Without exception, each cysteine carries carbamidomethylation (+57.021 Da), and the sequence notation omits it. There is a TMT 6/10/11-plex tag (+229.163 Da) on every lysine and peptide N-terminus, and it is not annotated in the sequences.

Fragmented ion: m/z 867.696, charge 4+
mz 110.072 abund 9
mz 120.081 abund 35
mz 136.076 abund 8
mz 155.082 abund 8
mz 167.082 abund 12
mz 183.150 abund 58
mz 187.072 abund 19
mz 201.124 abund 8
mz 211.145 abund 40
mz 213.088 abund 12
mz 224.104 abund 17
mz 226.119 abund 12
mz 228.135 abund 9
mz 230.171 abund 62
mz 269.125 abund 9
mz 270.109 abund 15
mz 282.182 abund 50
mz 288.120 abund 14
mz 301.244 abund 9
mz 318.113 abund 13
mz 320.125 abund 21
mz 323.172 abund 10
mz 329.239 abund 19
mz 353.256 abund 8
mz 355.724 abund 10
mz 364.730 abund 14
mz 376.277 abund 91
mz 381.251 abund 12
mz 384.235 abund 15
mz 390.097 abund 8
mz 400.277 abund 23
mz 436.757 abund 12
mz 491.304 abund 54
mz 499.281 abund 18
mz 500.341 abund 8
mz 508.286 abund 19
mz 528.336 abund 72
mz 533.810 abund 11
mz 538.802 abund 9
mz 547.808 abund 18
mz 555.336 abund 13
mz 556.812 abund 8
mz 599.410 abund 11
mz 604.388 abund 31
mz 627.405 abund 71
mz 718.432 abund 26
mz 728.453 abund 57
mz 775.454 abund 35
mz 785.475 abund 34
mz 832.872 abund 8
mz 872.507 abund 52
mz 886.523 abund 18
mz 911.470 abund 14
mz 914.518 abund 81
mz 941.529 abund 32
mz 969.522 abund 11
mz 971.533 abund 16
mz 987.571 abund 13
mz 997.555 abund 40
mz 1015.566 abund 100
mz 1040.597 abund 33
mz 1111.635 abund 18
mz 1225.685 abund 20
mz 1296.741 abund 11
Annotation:
120.08 imm. F
155.08 internal-PG
183.15 internal-PI-CO
187.07 internal-GE
201.12 internal-VT
211.15 internal-PI
228.14 internal-QV
230.17 cleaved tag
269.13 internal-PGN
270.11 internal-TGE-H2O
282.18 internal-PIA
288.12 internal-TGE
301.24 a1
318.11 internal-MGE
320.13 internal-FGD
329.24 b1
376.28 y1
381.25 internal-PIAV
400.28 b2
436.76 y6^2
491.30 y2
500.34 a3
528.34 b3
599.41 a4
604.39 y3
627.41 b4
718.43 y4
728.45 b5
775.45 y5
785.48 b6
872.51 y6
886.52 a7
914.52 b7
941.53 y7-H3PO4
987.57 a8
997.56 b8-H2O
1015.57 b8
1040.60 y8-H3PO4
1111.64 y9-H3PO4
1296.74 b11
Best candidate: VAQVTGETPIAVMGEFGDLNAVS[Phospho]PGNLDK
How sure: 99%
Next best: none close
Modifications: phosphorylation on S23
Formula: C143[13C]8H246N35[15N]2O51PS
Calculated mass: 3466.7461 Da
Share of listed intensity explained: 82%
Backbone bonds with an ion: 15 of 28
Source protein: Transcription factor RFX3 (Rfx3, P48381)
Protein positions: 642-670
Precursor neutral mass: 3466.755 Da

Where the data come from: This sample is of Mus musculus origin. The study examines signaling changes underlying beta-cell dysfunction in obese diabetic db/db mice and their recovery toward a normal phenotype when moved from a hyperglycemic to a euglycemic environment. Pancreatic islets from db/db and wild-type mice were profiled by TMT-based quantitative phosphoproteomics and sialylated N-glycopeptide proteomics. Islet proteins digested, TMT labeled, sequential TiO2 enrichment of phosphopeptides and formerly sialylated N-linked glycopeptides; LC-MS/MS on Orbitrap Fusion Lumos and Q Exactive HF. The sample: strain: C57BL/6J; material: pancreatic islets.